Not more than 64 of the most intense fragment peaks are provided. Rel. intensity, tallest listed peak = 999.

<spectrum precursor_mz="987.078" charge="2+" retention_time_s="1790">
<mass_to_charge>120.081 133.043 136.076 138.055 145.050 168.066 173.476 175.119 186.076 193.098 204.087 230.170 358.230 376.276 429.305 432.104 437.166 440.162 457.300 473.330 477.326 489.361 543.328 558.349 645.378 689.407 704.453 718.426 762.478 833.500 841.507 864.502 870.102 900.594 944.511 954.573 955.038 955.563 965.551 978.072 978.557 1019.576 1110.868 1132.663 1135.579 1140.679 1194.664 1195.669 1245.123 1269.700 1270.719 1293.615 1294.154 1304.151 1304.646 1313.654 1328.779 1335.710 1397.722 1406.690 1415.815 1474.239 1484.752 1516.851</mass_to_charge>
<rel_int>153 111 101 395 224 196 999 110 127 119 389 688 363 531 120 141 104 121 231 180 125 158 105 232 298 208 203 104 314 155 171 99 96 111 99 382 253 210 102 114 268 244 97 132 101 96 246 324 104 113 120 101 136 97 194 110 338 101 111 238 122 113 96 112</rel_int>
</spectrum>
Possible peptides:
- [+229.1629]-QVTSPVLWENTIK[+229.1629] (almost certain)
Modifications: a TMT 6/10/11-plex tag on the N-terminus and a TMT 6/10/11-plex tag on K13; Calculated monoisotopic mass: 1972.1399 Da; Intensity explained: 40%; Backbone bonds with an ion: 10 of 12; Protein match: Malonyl-CoA:ACP transacylase (MAT) domain-containing protein (CHLRE_14g621650v5, A0A2K3CY26); Location: 300-312; Protein's organism: Chlamydomonas reinhardtii; Measured neutral mass: 1972.141 Da; Residues the ladder does not order: P5-V6, N10-T11
Fragment matches:
mz,ion
376.28,y1
489.36,y2
704.45,y4
833.50,y5
1019.58,y6
1132.66,y7
1328.78,y9
1415.82,y10
1516.85,y11
358.23,b1
457.30,b2
558.35,b3
645.38,b4
841.51,b6
954.57,b7
1140.68,b8
1269.70,b9
429.31,a2
978.07,p-H2O++
978.56,p-NH3++
230.17,whole tag

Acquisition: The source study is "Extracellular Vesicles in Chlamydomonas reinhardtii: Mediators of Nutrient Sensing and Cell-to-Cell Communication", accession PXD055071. The material is from Chlamydomonas reinhardtii. The peptides result from digestion with trypsin. MS instrument: Orbitrap Fusion | fragmentation: HCD.